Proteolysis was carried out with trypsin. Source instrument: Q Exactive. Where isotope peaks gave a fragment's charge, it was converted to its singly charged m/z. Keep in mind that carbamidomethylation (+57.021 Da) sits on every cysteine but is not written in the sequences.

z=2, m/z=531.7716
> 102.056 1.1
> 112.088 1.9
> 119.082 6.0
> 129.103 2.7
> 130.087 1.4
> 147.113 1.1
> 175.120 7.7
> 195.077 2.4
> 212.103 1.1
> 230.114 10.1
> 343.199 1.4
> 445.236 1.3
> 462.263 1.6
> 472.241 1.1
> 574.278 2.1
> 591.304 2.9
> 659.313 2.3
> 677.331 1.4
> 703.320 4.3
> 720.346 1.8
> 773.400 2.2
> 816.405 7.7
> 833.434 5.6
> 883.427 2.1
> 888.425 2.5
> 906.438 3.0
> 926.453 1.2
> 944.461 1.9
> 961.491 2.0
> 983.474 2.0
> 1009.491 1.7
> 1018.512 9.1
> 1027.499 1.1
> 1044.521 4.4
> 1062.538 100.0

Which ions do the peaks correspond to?
175.120  y1
462.263  y3
591.304  y4
720.346  y5
833.434  y6
961.491  y7
230.114  b2
343.199  b3
472.241  b4
888.425  b7
445.236  y3-NH3
574.278  y4-NH3
703.320  y5-NH3
816.405  y6-NH3
944.461  y7-NH3
212.103  b2-H2O
1062.538  prec
102.056  immonium E
112.088  immonium R-NH3

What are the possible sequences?
1. TQLEEMRR, high

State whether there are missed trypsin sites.
Yes: after R7 (1 in all).

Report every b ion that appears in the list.
b2, b3, b4 and b7.

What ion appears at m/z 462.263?
For m/z 462.263, the assignment is y3: the last 3 residues (MRR), charge 1+.